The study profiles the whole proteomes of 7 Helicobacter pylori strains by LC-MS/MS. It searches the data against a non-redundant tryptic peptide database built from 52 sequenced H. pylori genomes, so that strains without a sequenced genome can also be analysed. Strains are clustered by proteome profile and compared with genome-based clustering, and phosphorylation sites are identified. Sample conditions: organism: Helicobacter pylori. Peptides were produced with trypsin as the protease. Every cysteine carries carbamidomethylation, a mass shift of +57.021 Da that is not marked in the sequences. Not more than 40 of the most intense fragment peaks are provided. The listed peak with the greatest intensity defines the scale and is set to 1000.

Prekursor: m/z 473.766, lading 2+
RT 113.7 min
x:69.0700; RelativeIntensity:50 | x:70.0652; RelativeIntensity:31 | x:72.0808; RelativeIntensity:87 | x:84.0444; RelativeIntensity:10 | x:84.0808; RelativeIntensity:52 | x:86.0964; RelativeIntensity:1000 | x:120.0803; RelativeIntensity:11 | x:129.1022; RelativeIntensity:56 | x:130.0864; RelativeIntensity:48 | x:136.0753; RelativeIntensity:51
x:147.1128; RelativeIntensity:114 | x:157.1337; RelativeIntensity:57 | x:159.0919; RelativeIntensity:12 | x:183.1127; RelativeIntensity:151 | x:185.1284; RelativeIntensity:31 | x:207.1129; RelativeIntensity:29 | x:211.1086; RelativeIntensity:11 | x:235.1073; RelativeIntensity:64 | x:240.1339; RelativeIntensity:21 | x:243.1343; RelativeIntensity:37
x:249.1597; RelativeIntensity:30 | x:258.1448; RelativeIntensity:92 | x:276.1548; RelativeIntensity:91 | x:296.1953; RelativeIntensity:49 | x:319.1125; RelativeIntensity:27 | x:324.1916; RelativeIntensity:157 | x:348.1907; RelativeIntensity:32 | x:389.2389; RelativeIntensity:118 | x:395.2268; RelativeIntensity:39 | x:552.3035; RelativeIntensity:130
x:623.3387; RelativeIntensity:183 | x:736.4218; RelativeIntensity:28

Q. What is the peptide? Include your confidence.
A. [-17.0265]-QVIAYLEK, 0.99

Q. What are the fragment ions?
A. y1 = 147.1128, y2 = 276.1548, y3 = 389.2389, y4 = 552.3035, y5 = 623.3387, y6 = 736.4218, b2 = 211.1086, b3 = 324.1916, b4 = 395.2268, y1-H2O = 129.1022, y1-NH3 = 130.0864, y2-H2O = 258.1448, a1 = 84.0444, a2 = 183.1127, a3 = 296.1953, internal IA-CO = 157.1337, internal IA = 185.1284, internal AY-CO = 207.1129, internal AY = 235.1073, internal LE = 243.1343, internal IAY = 348.1907, immonium V = 72.0808, immonium K-NH3 = 84.0808, immonium L/I = 86.0964, immonium Y = 136.0753

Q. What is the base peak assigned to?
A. m/z 86.0964 = immonium L/I; the immonium ion of leucine or isoleucine.

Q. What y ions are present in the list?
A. y1, y2, y3, y4, y5 and y6.